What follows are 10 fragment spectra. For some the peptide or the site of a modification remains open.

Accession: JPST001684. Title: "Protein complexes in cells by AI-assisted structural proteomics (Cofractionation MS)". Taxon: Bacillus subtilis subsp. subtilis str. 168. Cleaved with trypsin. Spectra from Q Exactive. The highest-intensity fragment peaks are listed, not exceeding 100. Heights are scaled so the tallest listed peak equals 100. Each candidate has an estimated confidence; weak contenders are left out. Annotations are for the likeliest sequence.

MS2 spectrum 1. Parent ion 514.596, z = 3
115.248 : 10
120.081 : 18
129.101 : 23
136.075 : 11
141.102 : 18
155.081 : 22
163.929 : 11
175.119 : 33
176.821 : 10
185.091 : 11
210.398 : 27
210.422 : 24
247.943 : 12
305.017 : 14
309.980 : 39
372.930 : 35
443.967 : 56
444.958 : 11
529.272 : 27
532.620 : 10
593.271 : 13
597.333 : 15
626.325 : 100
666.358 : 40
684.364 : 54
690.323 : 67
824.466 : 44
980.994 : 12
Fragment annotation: y1 (175.12), y5 (593.27), y6 (690.32), b5 (597.33), b6 (684.36), y5-CH4SO (529.27), y6-CH4SO (626.33), b6-H2O (666.36)
Candidate: TRPIESPAPGVM[Oxidation]DR - 90%
Protein's organism: Bacillus subtilis
Measured neutral mass: 1540.766 Da
Order not fixed by the main ion series: T1-E5, P7-A8, G10-D13

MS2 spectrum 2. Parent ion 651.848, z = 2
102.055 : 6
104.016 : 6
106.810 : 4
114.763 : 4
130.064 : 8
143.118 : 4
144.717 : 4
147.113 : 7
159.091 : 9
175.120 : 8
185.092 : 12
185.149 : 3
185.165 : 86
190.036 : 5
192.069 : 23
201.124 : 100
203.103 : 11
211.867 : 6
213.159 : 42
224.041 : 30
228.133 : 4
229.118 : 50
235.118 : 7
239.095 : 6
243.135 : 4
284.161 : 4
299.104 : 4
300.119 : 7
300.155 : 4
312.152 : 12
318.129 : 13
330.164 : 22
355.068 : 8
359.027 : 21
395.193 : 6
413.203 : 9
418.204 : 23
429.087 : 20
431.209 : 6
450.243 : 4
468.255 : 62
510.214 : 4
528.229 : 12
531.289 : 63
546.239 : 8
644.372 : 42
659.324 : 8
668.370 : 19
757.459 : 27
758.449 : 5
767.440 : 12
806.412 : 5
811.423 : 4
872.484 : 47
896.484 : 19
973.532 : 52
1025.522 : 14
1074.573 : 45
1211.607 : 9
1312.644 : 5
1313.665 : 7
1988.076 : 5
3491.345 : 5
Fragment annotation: y1 (175.12), y3 (418.20), y4 (531.29), y5 (644.37), y6 (757.46), y7 (872.48), y8 (973.53), y9 (1074.57), b2 (229.12), b3 (330.16), b4 (431.21), b5 (546.24), b6 (659.32), b3-H2O (312.15), b4-H2O (413.20), b5-H2O (528.23), a2 (201.12), internal TT-H2O (185.09), internal TT (203.10), internal IN (228.13), internal TTD-H2O (300.12), internal TTD (318.13), imm(E) (102.06)
Candidate: DLTTDLIINER - 99%
Protein's organism: Bacillus subtilis
Measured neutral mass: 1301.681 Da
Order not fixed by the main ion series: D1-L2, N9-E10

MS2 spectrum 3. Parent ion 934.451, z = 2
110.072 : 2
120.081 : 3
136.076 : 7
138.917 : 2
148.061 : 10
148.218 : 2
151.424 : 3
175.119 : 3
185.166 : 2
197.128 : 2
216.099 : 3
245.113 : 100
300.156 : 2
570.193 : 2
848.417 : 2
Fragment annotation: y1 (148.06), y2 (245.11), b7 (848.42), a2 (185.17), internal SQ (216.10), internal ADL (300.16), imm(Y) (136.08)
Candidate: IVSQYEQIYADLAEPE - 60%
Measured neutral mass: 1866.887 Da

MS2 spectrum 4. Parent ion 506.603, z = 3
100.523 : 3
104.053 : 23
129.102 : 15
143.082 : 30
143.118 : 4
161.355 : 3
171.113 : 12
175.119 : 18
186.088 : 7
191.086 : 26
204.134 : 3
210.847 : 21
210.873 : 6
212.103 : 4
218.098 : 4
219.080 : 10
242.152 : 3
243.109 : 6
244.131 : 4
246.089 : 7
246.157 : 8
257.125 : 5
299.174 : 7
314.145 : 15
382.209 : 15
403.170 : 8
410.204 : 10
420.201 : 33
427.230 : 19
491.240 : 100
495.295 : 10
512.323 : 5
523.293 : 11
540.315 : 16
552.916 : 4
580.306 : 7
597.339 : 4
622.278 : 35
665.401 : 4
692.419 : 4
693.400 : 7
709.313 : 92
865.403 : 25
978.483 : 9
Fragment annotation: y1 (175.12), y2 (246.16), y3 (420.20), y4 (491.24), y5 (622.28), y6 (709.31), y8 (865.40), y9 (978.48), b2 (171.11), b3 (242.15), b5 (427.23), b6 (540.32), b5-NH3 (410.20), b6-NH3 (523.29), b8-NH3 (693.40), a2 (143.12), a6 (512.32), internal AN (186.09), internal SM-CO (191.09), internal AC[+71.0371]-CO (218.10), internal SM (219.08), internal GAN (243.11), internal GVS (244.13), internal AC[+71.0371] (246.09), internal ANA (257.13), internal NAI (299.17), internal GANA (314.15), imm(M) (104.05)
Candidate: LGANAILGVSMAC[+71.0371]AR - 90%
Protein's organism: Bacillus subtilis
Measured neutral mass: 1516.787 Da

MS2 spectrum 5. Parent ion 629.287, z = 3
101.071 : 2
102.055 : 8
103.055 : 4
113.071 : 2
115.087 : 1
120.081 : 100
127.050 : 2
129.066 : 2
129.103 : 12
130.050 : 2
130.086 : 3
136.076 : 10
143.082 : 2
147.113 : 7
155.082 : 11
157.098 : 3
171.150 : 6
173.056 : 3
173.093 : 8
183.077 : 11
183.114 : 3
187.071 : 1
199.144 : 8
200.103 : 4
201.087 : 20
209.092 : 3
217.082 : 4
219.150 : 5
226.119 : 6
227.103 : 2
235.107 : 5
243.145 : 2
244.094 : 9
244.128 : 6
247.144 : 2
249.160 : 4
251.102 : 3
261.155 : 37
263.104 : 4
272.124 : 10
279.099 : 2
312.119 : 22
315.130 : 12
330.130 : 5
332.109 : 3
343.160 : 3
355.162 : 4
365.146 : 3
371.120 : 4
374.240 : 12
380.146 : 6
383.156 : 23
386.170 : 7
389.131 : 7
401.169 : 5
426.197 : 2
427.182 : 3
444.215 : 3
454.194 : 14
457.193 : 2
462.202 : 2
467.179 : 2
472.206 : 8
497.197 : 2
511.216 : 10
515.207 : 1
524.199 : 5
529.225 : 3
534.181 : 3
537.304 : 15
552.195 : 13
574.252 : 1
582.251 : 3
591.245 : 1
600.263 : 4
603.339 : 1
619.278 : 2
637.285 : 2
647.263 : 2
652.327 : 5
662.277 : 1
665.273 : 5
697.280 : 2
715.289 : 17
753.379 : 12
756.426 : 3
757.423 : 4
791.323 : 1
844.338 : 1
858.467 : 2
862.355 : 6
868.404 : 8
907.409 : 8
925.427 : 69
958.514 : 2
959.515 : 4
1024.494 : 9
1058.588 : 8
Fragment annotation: y1 (147.11), y2 (261.16), y3 (374.24), y4 (537.30), y5 (652.33), y6 (753.38), y7 (868.40), y8 (925.43), y9 (1024.49), b2 (201.09), b3 (330.13), b4 (401.17), b5 (472.21), b6 (529.23), b7 (600.26), b8 (715.29), b9 (862.36), y1-H2O (129.10), y1-NH3 (130.09), y2-H2O (243.15), y2-NH3 (244.13), y7-NH3++ (426.20), y8-H2O (907.41), b2-H2O (183.08), b3-H2O (312.12), b4-H2O (383.16), b5-H2O (454.19), b6-H2O (511.22), b7-H2O (582.25), b8-H2O (697.28), a1 (102.06), a2 (173.09), internal AG-CO (101.07), internal AA-CO (115.09), internal AG (129.07), internal AA (143.08), internal VG (157.10), internal GD (173.06), internal AD (187.07), internal AAG (200.10), internal DT (217.08), internal FV-CO (219.15), internal DF-CO (235.11), internal GAD (244.09), internal FV (247.14), internal DY-CO (251.10), internal DF (263.10), internal AEA (272.12), internal DY (279.10), internal AGAD (315.13), internal DTD (332.11), internal AEAA (343.16), internal TDY (380.15), internal GDTD (389.13), imm(F) (120.08), imm(Y) (136.08)
Candidate: EAEAAGADFVGDTDYINK - 99%
Protein's organism: Bacillus subtilis
Measured neutral mass: 1884.839 Da
Order not fixed by the main ion series: E1-A2

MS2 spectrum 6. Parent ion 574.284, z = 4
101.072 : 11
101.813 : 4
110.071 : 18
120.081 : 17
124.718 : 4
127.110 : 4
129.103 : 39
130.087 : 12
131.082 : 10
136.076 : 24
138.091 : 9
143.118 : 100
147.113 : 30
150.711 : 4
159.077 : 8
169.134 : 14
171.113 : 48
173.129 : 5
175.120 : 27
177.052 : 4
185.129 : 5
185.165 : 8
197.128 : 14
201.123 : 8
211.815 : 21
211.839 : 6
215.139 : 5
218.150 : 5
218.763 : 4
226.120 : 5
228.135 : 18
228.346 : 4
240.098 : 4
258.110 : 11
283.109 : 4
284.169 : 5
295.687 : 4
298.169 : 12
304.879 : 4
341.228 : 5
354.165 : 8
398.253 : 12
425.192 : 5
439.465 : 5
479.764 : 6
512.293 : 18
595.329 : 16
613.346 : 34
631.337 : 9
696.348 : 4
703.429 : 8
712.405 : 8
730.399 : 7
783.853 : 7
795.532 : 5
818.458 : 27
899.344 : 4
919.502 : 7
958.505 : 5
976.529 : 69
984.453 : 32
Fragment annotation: y1 (147.11), y3 (425.19), y7 (899.34), b4 (398.25), b5 (512.29), b6 (613.35), b7 (712.41), y1-H2O (129.10), y1-NH3 (130.09), b6-H2O (595.33), b6-H2O++ (298.17), imm(Q) (101.07)
Candidate: RAGINTVQELANKTEEDM[Oxidation]MK - 45%; or RAGINTVQELANKTEEDMM[Oxidation]K - 45%
Protein's organism: Bacillus subtilis
Measured neutral mass: 2293.107 Da

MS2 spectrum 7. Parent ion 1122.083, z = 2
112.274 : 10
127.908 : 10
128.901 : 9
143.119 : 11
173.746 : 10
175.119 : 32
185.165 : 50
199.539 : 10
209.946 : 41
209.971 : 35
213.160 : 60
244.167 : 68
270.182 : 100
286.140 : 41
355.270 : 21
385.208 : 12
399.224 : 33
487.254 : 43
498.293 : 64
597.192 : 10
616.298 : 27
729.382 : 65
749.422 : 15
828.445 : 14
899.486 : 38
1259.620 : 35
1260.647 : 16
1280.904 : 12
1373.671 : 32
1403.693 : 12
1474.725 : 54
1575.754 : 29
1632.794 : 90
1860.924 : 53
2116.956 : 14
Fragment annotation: y2 (244.17), y5 (487.25), y6 (616.30), y7 (729.38), y8 (828.45), y9 (899.49), y12 (1259.62), y13 (1373.67), y14 (1474.73), y15 (1575.75), y16 (1632.79), y18 (1860.92), b2 (213.16), b3 (270.18), b5 (498.29), a2 (185.17), internal GID (286.14), internal IGID (399.22)
Candidate: VIGIDLGTTNSC[+71.0371]VAVLEGGEPK - 90%
Protein's organism: Bacillus subtilis
Measured neutral mass: 2242.151 Da

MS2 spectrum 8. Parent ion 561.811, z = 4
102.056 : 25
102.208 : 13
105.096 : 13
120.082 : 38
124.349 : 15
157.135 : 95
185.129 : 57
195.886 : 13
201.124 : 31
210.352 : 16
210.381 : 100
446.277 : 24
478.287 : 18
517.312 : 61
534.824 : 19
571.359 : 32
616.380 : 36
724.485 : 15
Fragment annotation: y5 (571.36), y9++ (478.29), y10++ (534.82), b2 (185.13), a2 (157.14), internal VT (201.12), imm(E) (102.06), imm(F) (120.08)
Candidate: AIDSAVEELTFIAGQKPVVTR - 60%
Measured neutral mass: 2243.215 Da

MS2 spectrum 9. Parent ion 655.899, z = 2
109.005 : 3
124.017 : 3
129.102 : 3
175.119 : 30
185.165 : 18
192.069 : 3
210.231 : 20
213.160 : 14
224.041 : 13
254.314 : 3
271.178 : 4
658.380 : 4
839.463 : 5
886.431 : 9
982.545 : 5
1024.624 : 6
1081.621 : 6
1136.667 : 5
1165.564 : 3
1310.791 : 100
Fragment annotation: y1 (175.12), y6 (658.38), b2 (213.16), b8 (839.46), b11 (1136.67), y2-NH3 (271.18), y9-NH3 (982.55), a2 (185.17)
Candidate: VLVANRGEIAIR - 90%
Protein's organism: Bacillus subtilis
Measured neutral mass: 1309.783 Da
Order not fixed by the main ion series: V1-L2, V3-R6, G7-E8, I9-I11

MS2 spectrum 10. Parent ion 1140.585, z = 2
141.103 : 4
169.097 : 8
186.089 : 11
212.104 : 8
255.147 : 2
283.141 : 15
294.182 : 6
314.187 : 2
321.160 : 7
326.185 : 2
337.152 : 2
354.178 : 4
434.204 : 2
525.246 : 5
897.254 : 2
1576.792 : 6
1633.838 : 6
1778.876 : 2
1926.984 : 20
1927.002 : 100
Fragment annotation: y2 (321.16), y4 (525.25), y15 (1576.79), y16 (1633.84), y19 (1926.98), b2 (186.09), b3 (283.14), b4 (354.18), b4-NH3 (337.15), b5-NH3 (434.20), a3 (255.15), a4 (326.19), internal PPV (294.18)
Candidate: ANPAPPVGPALGQAGVNIMGFC[+71.0371]K - 90%
Protein's organism: Bacillus subtilis
Measured neutral mass: 2279.155 Da